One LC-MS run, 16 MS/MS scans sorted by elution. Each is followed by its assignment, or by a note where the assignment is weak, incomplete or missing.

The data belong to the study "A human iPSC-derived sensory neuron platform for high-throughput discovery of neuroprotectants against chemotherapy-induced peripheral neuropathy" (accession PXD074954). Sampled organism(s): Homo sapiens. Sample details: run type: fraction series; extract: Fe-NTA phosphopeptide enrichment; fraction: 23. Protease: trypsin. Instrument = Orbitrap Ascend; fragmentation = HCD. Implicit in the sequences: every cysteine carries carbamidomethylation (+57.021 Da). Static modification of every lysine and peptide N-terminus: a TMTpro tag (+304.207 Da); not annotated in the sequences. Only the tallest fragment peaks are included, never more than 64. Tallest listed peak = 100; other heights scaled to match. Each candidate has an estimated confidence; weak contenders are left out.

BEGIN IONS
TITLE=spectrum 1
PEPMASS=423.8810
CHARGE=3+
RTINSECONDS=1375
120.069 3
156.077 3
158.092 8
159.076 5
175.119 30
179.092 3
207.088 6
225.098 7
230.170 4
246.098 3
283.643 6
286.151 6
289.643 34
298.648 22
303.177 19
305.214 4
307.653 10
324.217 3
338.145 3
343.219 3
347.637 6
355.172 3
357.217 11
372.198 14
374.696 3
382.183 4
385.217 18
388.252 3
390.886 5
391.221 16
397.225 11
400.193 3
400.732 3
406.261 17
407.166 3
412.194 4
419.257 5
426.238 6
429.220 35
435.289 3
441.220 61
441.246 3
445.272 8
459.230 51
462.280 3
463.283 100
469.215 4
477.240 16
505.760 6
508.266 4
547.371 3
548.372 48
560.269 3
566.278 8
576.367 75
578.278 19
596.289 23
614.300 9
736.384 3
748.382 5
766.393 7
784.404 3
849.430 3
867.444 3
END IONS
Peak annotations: {"175.119": "y(1) +R", "303.177": "y(2) +Q", "347.637": "y(5)²⁺ +HSS[+79.9663]", "406.261": "b(1) +T", "463.283": "b(2) +G", "576.367": "b(3) +I", "357.217": "b(4)²⁺ +H", "400.732": "b(5)²⁺ +S", "158.092": "y(1)-NH3", "286.151": "y(2)-NH3", "372.198": "y(3)-H3PO4", "459.230": "y(4)-H3PO4", "596.289": "y(5)-H3PO4", "298.648": "y(5)-H3PO4²⁺", "766.393": "y(7)-H3PO4", "445.272": "b(2)-H2O", "435.289": "a(2)", "548.372": "a(3)", "391.221": "parent-H3PO4³⁺", "207.088": "internal-HS-H2O", "225.098": "internal-HS", "305.214": "whole tag"}
Rank 1: TGIHSS[+79.9663]QR
Conf.: 0.98
Not ruled out: none
Chemical formula: C43[13C]7H86N15[15N]2O19P
Error: +1.0 ppm
Matched intensity: 59%
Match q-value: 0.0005

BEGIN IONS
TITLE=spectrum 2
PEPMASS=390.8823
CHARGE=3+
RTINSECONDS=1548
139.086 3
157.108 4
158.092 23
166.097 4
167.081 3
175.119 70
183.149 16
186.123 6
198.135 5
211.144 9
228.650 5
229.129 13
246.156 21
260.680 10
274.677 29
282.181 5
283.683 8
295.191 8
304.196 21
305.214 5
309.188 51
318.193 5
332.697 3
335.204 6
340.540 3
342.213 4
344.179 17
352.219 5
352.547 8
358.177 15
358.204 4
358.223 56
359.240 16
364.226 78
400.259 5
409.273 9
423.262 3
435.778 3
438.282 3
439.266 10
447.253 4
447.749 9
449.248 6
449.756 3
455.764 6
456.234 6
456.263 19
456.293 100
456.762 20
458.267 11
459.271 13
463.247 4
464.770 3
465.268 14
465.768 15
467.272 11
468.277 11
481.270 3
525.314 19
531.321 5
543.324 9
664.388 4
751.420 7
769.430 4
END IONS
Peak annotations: {"175.119": "y(1) +R", "246.156": "y(2) +A", "359.240": "y(3) +L", "456.293": "y(4) +P", "228.650": "y(4)²⁺", "274.677": "b(2)²⁺ +SR", "358.177": "b(3)²⁺ +S[+79.9663]", "463.247": "b(5)²⁺ +PL", "157.108": "y(1)-H2O", "158.092": "y(1)-NH3", "229.129": "y(2)-NH3", "342.213": "y(3)-NH3", "438.282": "y(4)-H2O", "439.266": "y(4)-NH3", "525.314": "y(5)-H3PO4", "531.321": "b(2)-NH3", "309.188": "b(3)-H3PO4²⁺", "358.223": "parent-H3PO4³⁺", "183.149": "internal-PL-CO", "211.144": "internal-PL", "282.181": "internal-PLA", "305.214": "whole tag"}
Rank 1: SRS[+79.9663]PLAR
Conf.: 0.99
Not ruled out: none
Chemical formula: C40[13C]7H85N14[15N]2O16P
Error: +0.7 ppm
Matched intensity: 55%
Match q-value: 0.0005

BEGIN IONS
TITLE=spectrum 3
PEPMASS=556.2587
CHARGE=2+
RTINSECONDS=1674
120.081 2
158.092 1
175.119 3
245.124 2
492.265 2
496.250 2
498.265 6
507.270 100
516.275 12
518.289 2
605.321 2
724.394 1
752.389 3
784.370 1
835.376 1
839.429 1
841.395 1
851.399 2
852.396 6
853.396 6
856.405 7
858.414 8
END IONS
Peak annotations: {"175.119": "y(1) +R", "496.250": "y(4) +SFS", "158.092": "y(1)-NH3", "245.124": "y(2)-NH3", "518.289": "b(3)-H3PO4", "605.321": "b(4)-H3PO4", "752.389": "b(5)-H3PO4", "839.429": "b(6)-H3PO4", "507.270": "parent-H3PO4²⁺", "120.081": "imm F"}
Rank 1: S[+79.9663]GSSFSR
Conf.: 0.60
Not ruled out: SGS[+79.9663]SFSR (0.35)

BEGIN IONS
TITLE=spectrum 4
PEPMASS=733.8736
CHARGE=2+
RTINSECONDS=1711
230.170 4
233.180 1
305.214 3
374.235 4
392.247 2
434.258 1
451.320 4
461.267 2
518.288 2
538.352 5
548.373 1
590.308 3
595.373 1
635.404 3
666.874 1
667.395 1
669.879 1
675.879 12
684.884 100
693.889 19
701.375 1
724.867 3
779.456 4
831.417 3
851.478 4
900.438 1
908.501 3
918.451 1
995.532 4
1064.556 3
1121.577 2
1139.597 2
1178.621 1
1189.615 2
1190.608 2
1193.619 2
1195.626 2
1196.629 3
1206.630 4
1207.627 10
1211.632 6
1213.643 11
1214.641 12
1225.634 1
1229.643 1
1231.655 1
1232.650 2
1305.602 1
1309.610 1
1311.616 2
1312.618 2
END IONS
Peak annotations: {"451.320": "y(1) +K", "538.352": "y(2) +S", "667.395": "y(3) +E", "851.478": "y(5) +PS", "908.501": "y(6) +G", "995.532": "y(7) +S", "461.267": "b(2)-H3PO4", "518.288": "b(3)-H3PO4", "831.417": "b(6)-H3PO4", "918.451": "b(7)-H3PO4", "684.884": "parent-H3PO4²⁺", "724.867": "parent-H2O²⁺", "305.214": "whole tag"}
Rank 1: S[+79.9663]SGPSESK
Conf.: 0.80
Not ruled out: SS[+79.9663]GPSESK (0.15)

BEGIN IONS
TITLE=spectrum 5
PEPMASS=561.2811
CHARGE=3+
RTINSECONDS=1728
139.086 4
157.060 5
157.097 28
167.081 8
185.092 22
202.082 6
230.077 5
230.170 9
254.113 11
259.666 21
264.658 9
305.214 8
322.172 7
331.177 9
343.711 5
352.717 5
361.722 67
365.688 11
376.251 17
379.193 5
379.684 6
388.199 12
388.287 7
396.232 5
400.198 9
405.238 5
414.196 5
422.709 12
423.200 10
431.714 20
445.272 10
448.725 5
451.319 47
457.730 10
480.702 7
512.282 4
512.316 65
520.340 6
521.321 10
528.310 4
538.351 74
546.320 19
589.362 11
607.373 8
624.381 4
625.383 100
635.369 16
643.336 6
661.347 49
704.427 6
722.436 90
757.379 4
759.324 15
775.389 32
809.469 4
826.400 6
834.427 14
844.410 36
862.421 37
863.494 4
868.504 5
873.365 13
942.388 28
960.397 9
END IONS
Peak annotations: {"451.319": "y(1) +K", "538.351": "y(2) +S", "625.383": "y(3) +S", "722.436": "y(4) +P", "361.722": "y(4)²⁺", "809.469": "y(5) +S", "405.238": "y(5)²⁺", "376.251": "b(1) +A", "759.324": "b(4) +S[+79.9663]TD", "873.365": "b(5) +N", "960.397": "b(6) +S", "520.340": "y(2)-H2O", "521.321": "y(2)-NH3", "607.373": "y(3)-H2O", "704.427": "y(4)-H2O", "352.717": "y(4)-H2O²⁺", "396.232": "y(5)-H2O²⁺", "445.272": "b(2)-H3PO4", "546.320": "b(3)-H3PO4", "661.347": "b(4)-H3PO4", "775.389": "b(5)-H3PO4", "862.421": "b(6)-H3PO4", "942.388": "b(6)-H2O", "157.097": "internal-SP-CO", "167.081": "internal-SP-H2O", "185.092": "internal-SP", "202.082": "internal-NS", "230.077": "internal-DN", "305.214": "whole tag"}
Rank 1: AS[+79.9663]TDNSPSSK
Conf.: 0.80
Not ruled out: AST[+79.9663]DNSPSSK (0.15)

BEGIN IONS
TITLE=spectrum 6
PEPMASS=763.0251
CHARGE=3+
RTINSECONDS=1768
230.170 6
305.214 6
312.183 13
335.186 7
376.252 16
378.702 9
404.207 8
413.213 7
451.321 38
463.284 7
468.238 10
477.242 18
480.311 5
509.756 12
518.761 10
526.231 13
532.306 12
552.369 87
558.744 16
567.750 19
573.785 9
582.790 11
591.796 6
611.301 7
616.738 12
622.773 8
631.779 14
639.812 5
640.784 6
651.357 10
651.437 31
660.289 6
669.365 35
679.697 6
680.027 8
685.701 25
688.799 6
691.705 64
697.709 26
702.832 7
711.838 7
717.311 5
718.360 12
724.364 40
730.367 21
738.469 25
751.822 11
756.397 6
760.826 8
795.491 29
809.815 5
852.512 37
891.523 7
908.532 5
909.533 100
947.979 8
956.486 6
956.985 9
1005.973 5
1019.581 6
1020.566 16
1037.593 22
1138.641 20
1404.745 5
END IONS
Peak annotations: {"451.321": "y(1) +K", "552.369": "y(2) +T", "651.437": "y(3) +V", "738.469": "y(4) +S", "795.491": "y(5) +G", "852.512": "y(6) +G", "909.533": "y(7) +G", "1037.593": "y(8) +Q", "1138.641": "y(9) +T", "376.252": "b(1) +A", "463.284": "b(2) +S", "891.523": "y(7)-H2O", "1019.581": "y(8)-H2O", "1020.566": "y(8)-NH3", "532.306": "b(3)-H3PO4", "669.365": "b(4)-H3PO4", "335.186": "b(4)-H3PO4²⁺", "756.397": "b(5)-H3PO4", "378.702": "b(5)-H3PO4²⁺", "526.231": "b(7)-H3PO4²⁺", "616.738": "b(8)-H2O²⁺", "640.784": "b(9)-H3PO4²⁺", "809.815": "b(13)-H2O²⁺", "730.367": "parent-H3PO4³⁺", "305.214": "whole tag"}
Rank 1: ASS[+79.9663]HSS[+79.9663]QTQGGGSVTK
Conf.: 0.90
Not ruled out: none
Chemical formula: C75[13C]14H151N23[15N]4O38P2
Error: -0.2 ppm
Matched intensity: 55%
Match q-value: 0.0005

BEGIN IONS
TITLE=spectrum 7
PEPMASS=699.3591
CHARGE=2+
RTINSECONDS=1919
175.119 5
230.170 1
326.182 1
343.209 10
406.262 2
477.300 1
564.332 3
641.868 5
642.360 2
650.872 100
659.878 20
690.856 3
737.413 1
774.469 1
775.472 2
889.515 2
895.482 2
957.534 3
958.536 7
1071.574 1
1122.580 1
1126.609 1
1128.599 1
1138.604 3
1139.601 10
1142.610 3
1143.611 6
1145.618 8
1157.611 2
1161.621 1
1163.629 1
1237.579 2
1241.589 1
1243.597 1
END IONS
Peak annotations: {"175.119": "y(1) +R", "343.209": "y(3) +PA", "406.262": "b(1) +T", "477.300": "b(2) +A", "564.332": "b(3) +S", "774.469": "b(5) +PI", "326.182": "y(3)-NH3", "957.534": "b(7)-H3PO4"}
Rank 1: TASPINS[+79.9663]PAR
Conf.: 0.90
Not ruled out: none
Chemical formula: C50[13C]7H98N15[15N]2O21P
Error: +0.0 ppm
Matched intensity: 12%
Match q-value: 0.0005

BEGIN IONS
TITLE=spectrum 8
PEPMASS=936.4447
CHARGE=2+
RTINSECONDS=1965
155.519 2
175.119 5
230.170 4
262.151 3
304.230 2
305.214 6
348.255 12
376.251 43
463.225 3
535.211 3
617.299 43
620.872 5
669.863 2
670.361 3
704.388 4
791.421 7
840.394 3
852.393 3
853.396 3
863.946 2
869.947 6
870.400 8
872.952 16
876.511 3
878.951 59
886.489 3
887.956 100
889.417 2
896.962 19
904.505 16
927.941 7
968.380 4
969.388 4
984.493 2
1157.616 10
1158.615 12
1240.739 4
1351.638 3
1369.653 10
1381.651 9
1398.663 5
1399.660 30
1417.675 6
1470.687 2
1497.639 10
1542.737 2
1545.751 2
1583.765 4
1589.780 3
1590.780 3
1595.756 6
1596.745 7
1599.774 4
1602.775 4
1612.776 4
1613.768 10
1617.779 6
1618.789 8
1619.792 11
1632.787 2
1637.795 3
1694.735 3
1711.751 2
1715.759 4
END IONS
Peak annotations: {"175.119": "y(1) +R", "262.151": "y(2) +S", "463.225": "y(4) +SN", "617.299": "y(6) +PG", "968.380": "y(9) +PSS[+79.9663]", "376.251": "b(1) +A", "704.388": "b(5)", "791.421": "b(6) +S", "904.505": "b(7) +L", "870.400": "y(9)-H3PO4", "1398.663": "y(15)-H3PO4", "886.489": "b(7)-H2O", "1157.616": "b(10)-H3PO4", "348.255": "a(1)", "876.511": "a(7)", "305.214": "whole tag", "969.388": "y(9) isotope", "1158.615": "b(10)-H3PO4 isotope"}
Rank 1: APSGSSLPSS[+79.9663]PGSNSR
Conf.: 0.90
Not ruled out: APSGSSLPS[+79.9663]SPGSNSR (0.05)
Chemical formula: C67[13C]7H124N21[15N]2O31P
Error: +0.1 ppm
Matched intensity: 32%

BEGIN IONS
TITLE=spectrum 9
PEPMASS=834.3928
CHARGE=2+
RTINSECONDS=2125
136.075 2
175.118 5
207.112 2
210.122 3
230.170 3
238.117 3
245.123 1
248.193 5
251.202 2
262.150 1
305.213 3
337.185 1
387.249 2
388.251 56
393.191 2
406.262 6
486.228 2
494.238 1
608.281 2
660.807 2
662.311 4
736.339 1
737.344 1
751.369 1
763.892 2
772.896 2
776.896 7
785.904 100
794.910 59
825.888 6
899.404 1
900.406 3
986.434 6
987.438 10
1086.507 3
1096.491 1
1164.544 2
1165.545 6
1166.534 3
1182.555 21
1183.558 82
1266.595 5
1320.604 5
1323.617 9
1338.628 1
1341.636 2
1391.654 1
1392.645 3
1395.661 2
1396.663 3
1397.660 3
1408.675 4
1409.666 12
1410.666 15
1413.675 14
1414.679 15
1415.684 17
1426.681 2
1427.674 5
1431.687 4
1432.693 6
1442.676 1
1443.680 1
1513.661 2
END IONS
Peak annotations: {"175.118": "y(1) +R", "262.150": "y(2) +S", "393.191": "y(3) +M", "494.238": "y(4) +T", "608.281": "y(5) +N", "736.339": "y(6) +Q", "899.404": "y(7) +Y", "986.434": "y(8) +S", "1182.555": "y(10) +PV", "486.228": "b(1) +T[+79.9663]", "245.123": "y(2)-NH3", "1164.544": "y(10)-H2O", "751.369": "b(4)-H2O", "136.075": "imm Y", "305.213": "whole tag"}
Rank 1: T[+79.9663]PVSYQNTMSR
Conf.: 0.90
Not ruled out: none
Chemical formula: C61[13C]7H112N17[15N]2O25PS
Error: -0.0 ppm
Matched intensity: 9%
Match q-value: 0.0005

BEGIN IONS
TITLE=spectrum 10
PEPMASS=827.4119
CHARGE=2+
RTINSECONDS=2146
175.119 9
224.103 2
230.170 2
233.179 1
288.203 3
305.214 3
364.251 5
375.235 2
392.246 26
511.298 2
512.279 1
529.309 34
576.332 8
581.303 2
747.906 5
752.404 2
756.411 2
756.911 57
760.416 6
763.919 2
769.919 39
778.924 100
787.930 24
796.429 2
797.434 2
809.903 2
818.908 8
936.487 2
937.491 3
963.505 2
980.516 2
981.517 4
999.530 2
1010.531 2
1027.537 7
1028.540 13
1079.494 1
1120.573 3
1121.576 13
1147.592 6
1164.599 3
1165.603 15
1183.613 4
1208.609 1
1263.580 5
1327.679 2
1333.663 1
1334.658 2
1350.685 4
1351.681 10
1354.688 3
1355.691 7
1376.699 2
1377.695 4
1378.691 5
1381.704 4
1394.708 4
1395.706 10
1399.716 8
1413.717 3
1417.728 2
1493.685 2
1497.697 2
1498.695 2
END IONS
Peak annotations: {"175.119": "y(1) +R", "288.203": "y(2) +L", "375.235": "y(3) +S", "529.309": "y(5) +PG", "392.246": "b(1) +S", "576.332": "b(3) +PS", "760.416": "b(5) +PS", "511.298": "y(5)-H2O", "512.279": "y(5)-NH3", "796.429": "y(8)-H3PO4", "980.516": "y(10)-H3PO4", "1164.599": "y(12)-H3PO4", "1027.537": "b(8)-H3PO4", "364.251": "a(1)", "305.214": "whole tag"}
Rank 1: SPSPSPTS[+79.9663]PGSLR
Conf.: 0.95
Not ruled out: none
Chemical formula: C61[13C]7H114N17[15N]2O26P
Error: -0.2 ppm
Matched intensity: 22%
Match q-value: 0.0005

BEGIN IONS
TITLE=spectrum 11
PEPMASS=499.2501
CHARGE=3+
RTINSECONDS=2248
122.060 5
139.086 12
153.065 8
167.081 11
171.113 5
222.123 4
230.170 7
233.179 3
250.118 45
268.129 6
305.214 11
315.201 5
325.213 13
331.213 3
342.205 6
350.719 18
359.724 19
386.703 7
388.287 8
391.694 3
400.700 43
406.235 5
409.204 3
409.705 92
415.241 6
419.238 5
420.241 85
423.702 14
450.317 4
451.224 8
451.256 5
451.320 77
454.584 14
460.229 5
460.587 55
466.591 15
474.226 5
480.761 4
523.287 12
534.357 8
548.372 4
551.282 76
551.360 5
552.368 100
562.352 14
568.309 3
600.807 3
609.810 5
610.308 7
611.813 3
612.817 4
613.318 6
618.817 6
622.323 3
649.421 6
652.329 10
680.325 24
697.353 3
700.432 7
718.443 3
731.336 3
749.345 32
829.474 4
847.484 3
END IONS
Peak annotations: {"451.320": "y(1) +K", "552.368": "y(2) +T", "649.421": "y(3) +P", "325.213": "y(3)²⁺", "420.241": "b(1) +D", "551.282": "b(2) +M", "680.325": "b(3) +E", "534.357": "y(2)-H2O", "718.443": "y(4)-H3PO4", "359.724": "y(4)-H3PO4²⁺", "847.484": "y(5)-H3PO4", "749.345": "b(4)-H3PO4", "523.287": "a(2)", "652.329": "a(3)", "466.591": "parent-H3PO4³⁺", "305.214": "whole tag"}
Rank 1: DMES[+79.9663]PTK
Conf.: 0.99
Not ruled out: none
Chemical formula: C48[13C]14H105N10[15N]4O23PS
Error: -0.1 ppm
Matched intensity: 49%
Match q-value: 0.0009

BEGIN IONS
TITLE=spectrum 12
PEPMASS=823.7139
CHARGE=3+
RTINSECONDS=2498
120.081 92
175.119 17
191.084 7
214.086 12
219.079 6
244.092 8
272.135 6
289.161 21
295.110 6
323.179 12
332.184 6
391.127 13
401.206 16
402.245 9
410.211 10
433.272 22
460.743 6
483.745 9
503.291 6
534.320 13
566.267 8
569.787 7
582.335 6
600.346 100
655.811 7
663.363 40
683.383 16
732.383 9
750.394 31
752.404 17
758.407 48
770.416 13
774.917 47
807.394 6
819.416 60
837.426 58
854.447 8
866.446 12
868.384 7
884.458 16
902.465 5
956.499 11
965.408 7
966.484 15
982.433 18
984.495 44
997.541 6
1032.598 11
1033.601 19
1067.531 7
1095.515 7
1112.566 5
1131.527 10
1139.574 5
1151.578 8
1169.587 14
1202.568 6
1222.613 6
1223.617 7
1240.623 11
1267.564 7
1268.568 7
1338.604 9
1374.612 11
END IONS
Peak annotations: {"175.119": "y(1) +R", "289.161": "y(2) +N", "402.245": "y(3) +L", "503.291": "y(4) +T", "600.346": "y(5) +P", "868.384": "y(7) +ST[+79.9663]", "982.433": "y(8) +N", "1095.515": "y(9) +I", "1267.564": "y(11) +GD", "1338.604": "y(12) +A", "433.272": "b(1) +Q", "534.320": "b(2) +T", "663.363": "b(3) +E", "750.394": "b(4) +S", "837.426": "b(5) +S", "984.495": "b(6) +F", "1131.527": "b(7) +M[+15.9949]", "1202.568": "b(8) +A", "1374.612": "b(10) +GD", "272.135": "y(2)-NH3", "582.335": "y(5)-H2O", "683.383": "y(6)-H3PO4", "770.416": "y(7)-H3PO4", "884.458": "y(8)-H3PO4", "965.408": "y(8)-NH3", "997.541": "y(9)-H3PO4", "1112.566": "y(10)-H3PO4", "1169.587": "y(11)-H3PO4", "1240.623": "y(12)-H3PO4", "732.383": "b(4)-H2O", "819.416": "b(5)-H2O", "966.484": "b(6)-H2O", "1067.531": "b(7)-CH4SO", "956.499": "a(6)", "191.084": "internal-M[+15.9949]A-CO", "219.079": "internal-M[+15.9949]A", "244.092": "internal-AGD", "295.110": "internal-FM[+15.9949]", "391.127": "internal-M[+15.9949]AGD", "120.081": "imm F", "1268.568": "y(11) isotope"}
Rank 1: QTESSFM[+15.9949]AGDINST[+79.9663]PTLNR
Conf.: 0.98
Not ruled out: none
Chemical formula: C93[13C]7H163N26[15N]2O40PS
Error: -0.7 ppm
Matched intensity: 73%

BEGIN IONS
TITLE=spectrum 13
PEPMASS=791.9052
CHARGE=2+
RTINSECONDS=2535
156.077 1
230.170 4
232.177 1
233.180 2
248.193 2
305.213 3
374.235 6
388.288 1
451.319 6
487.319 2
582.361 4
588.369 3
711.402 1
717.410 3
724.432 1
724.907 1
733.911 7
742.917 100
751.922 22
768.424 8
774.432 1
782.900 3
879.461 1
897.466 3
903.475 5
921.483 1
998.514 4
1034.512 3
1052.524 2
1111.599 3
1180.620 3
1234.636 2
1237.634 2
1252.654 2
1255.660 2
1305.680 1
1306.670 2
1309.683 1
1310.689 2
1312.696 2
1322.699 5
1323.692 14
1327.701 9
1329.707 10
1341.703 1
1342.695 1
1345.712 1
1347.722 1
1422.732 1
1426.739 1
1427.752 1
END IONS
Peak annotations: {"451.319": "y(1) +K", "582.361": "y(2) +M", "711.402": "y(3) +E", "768.424": "y(4) +G", "897.466": "y(5) +E", "998.514": "y(6) +T", "1111.599": "y(7) +L", "879.461": "y(5)-H2O", "487.319": "b(2)-H3PO4", "588.369": "b(3)-H3PO4", "717.410": "b(4)-H3PO4", "774.432": "b(5)-H3PO4", "903.475": "b(6)-H3PO4", "1034.512": "b(7)-H3PO4", "742.917": "parent-H3PO4²⁺", "782.900": "parent-H2O²⁺", "305.213": "whole tag"}
Rank 1: S[+79.9663]LTEGEMK
Conf.: 0.99
Not ruled out: none
Chemical formula: C52[13C]14H114N11[15N]4O24PS
Error: -0.8 ppm
Matched intensity: 57%

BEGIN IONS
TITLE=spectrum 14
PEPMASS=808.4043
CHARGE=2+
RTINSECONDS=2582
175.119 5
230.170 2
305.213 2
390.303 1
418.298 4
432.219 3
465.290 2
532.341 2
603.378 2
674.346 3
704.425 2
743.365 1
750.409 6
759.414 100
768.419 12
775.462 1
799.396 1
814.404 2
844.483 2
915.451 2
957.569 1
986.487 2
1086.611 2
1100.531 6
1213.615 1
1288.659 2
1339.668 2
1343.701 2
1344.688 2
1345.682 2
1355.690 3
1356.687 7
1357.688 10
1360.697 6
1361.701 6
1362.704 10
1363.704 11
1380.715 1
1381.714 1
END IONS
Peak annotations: {"175.119": "y(1) +R", "432.219": "y(3) +QE", "674.346": "y(5) +LE", "418.298": "b(1) +L", "532.341": "b(2) +N", "603.378": "b(3) +A", "704.425": "b(4) +T", "775.462": "b(5) +A", "743.365": "y(6)-H3PO4", "814.404": "y(7)-H3PO4", "915.451": "y(8)-H3PO4", "986.487": "y(9)-H3PO4", "1100.531": "y(10)-H3PO4", "844.483": "b(6)-H3PO4", "957.569": "b(7)-H3PO4", "1086.611": "b(8)-H3PO4", "1343.701": "b(10)-H3PO4", "390.303": "a(1)", "759.414": "parent-H3PO4²⁺", "799.396": "parent-H2O²⁺", "305.213": "whole tag"}
Rank 1: LNATAS[+79.9663]LEQER
Conf.: 0.99
Not ruled out: none
Chemical formula: C58[13C]7H112N17[15N]2O26P
Error: +0.1 ppm
Matched intensity: 63%
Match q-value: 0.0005

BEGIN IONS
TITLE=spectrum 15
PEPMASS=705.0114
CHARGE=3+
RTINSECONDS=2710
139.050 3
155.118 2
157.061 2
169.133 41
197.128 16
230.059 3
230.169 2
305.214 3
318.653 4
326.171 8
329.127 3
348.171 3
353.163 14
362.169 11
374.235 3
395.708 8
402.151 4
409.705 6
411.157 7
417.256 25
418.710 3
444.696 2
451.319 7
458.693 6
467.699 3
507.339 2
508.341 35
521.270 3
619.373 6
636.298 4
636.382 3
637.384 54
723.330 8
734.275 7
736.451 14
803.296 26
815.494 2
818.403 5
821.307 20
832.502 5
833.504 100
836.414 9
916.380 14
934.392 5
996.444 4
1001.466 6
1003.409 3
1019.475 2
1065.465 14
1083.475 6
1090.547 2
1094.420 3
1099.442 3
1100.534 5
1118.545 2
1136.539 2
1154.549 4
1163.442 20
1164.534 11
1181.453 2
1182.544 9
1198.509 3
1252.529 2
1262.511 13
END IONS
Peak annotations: {"451.319": "y(1) +K", "508.341": "y(2) +G", "637.384": "y(3) +E", "736.451": "y(4) +V", "833.504": "y(5) +P", "417.256": "y(5)²⁺", "734.275": "b(3) +S[+79.9663]M[+15.9949]D", "821.307": "b(4) +S", "934.392": "b(5) +L", "1094.420": "b(6) +C", "1181.453": "b(7) +S", "619.373": "y(3)-H2O", "815.494": "y(5)-H2O", "521.270": "b(2)-H3PO4", "636.298": "b(3)-H3PO4", "723.330": "b(4)-H3PO4", "803.296": "b(4)-H2O", "836.414": "b(5)-H3PO4", "916.380": "b(5)-H2O", "996.444": "b(6)-H3PO4", "1083.475": "b(7)-H3PO4", "1163.442": "b(7)-H2O", "1182.544": "b(8)-H3PO4", "1262.511": "b(8)-H2O", "169.133": "internal-VP-CO", "197.128": "internal-VP", "326.171": "internal-PVE", "305.214": "whole tag"}
Rank 1: S[+79.9663]M[+15.9949]DSLCSVPVEGK
Conf.: 0.99
Not ruled out: none
Chemical formula: C73[13C]14H148N17[15N]4O32PS2
Error: -0.3 ppm
Matched intensity: 74%
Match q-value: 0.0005

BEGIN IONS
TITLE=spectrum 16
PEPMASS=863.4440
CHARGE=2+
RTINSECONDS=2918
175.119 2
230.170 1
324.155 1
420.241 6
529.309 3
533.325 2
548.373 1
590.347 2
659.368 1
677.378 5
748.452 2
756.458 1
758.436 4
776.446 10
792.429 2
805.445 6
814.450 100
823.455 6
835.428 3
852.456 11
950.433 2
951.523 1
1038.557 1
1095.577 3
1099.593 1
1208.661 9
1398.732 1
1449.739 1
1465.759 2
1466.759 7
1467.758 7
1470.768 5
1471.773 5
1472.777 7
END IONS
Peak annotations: {"175.119": "y(1) +R", "950.433": "y(8)", "420.241": "b(1) +D", "533.325": "b(2) +L", "590.347": "b(3) +G", "677.378": "b(4) +S", "776.446": "b(5) +V", "1099.593": "b(8) +PPE", "529.309": "y(5)-H3PO4", "852.456": "y(8)-H3PO4", "951.523": "y(9)-H3PO4", "1038.557": "y(10)-H3PO4", "1095.577": "y(11)-H3PO4", "1208.661": "y(12)-H3PO4", "659.368": "b(4)-H2O", "758.436": "b(5)-H2O", "748.452": "a(5)", "814.450": "parent-H3PO4²⁺", "324.155": "internal-PPE"}
Rank 1: DLGSVPPELTAS[+79.9663]R
Conf.: 0.55
Not ruled out: DLGSVPPELT[+79.9663]ASR (0.40)